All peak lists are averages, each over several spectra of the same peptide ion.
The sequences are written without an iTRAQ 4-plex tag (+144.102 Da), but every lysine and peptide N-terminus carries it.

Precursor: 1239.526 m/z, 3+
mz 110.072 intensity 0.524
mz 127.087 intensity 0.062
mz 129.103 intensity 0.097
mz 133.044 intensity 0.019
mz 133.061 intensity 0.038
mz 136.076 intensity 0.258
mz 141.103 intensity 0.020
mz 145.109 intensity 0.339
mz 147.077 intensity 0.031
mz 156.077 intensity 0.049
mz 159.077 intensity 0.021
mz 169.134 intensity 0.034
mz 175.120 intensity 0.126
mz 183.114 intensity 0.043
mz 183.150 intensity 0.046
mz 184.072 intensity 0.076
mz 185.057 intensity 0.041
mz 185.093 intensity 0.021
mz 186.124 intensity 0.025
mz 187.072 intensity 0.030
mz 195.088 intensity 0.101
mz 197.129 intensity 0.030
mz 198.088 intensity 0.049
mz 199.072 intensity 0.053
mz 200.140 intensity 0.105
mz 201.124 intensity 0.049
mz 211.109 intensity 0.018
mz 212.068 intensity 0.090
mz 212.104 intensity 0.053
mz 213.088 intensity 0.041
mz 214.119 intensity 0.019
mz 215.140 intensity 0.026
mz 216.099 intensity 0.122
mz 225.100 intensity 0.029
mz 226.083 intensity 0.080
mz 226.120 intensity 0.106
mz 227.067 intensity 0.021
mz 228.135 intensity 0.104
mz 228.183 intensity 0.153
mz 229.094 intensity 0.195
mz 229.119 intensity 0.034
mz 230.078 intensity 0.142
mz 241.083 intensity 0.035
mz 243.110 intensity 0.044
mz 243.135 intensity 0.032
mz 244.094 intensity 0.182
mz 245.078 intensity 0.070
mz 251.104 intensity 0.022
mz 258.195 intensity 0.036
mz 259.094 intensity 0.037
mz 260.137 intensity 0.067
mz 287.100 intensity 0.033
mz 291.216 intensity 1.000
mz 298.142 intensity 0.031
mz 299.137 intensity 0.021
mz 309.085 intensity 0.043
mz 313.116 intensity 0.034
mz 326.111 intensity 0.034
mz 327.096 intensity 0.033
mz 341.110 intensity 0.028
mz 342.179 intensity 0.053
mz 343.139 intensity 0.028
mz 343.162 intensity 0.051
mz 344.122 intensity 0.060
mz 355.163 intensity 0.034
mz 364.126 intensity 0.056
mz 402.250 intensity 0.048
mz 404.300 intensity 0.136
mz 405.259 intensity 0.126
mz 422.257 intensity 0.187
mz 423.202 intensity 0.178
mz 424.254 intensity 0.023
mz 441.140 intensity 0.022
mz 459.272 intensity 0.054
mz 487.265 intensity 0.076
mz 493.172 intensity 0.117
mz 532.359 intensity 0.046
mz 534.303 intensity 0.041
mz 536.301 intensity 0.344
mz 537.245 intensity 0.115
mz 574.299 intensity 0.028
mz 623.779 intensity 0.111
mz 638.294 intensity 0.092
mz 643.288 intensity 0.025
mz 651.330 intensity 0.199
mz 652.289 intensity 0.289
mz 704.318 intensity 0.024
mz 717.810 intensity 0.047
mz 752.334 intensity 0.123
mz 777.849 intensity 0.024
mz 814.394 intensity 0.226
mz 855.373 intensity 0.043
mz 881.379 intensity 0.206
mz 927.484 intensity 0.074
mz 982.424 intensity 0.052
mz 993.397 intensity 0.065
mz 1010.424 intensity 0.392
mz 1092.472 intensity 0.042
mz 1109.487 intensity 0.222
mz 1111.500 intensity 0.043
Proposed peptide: YDNTNEEVHGMFQSDEEYDNNNLYDNMK
Estimated confidence: 0.99
Modifications: only the fixed ones | Share of listed intensity explained: 71% | Order not shown by the fragments: Y1-D2, F12-Q13, S14-N22
Fragment assignments: imm(H) (110.072); imm(Y) (136.076); whole tag (145.109); internal HG (195.088); internal NT-H2O (198.088); internal NL-CO (200.140); internal EV-CO (201.124); internal EV-H2O (211.109); internal NT (216.099); internal NE-H2O (226.083); internal DE-H2O (227.067); internal NL (228.135); internal NN (229.094); internal EV (229.119); internal DN (230.078); internal EE-H2O (241.083); internal NE (244.094); internal DE (245.078); internal EE (259.094); y3-NH3 2+ (260.137); y1 (291.216); internal NNL (342.179); internal NNN (343.139); internal DNN (344.122); y2 (422.257); b2 (423.202); y3 (536.301); b3 (537.245); b9 2+ (623.779); b4 (638.294); b10-H2O 2+ (643.288); y4 (651.330); b10 2+ (652.289); b11 2+ (717.810); b5 (752.334); y5 (814.394); b13 2+ (855.373); b6 (881.379); y6 (927.484); a7 (982.424); b7-NH3 (993.397); b7 (1010.424); b8-NH3 (1092.472); b8 (1109.487)

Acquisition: Sample species: Plasmodium falciparum. The data were collected using HCD fragmentation.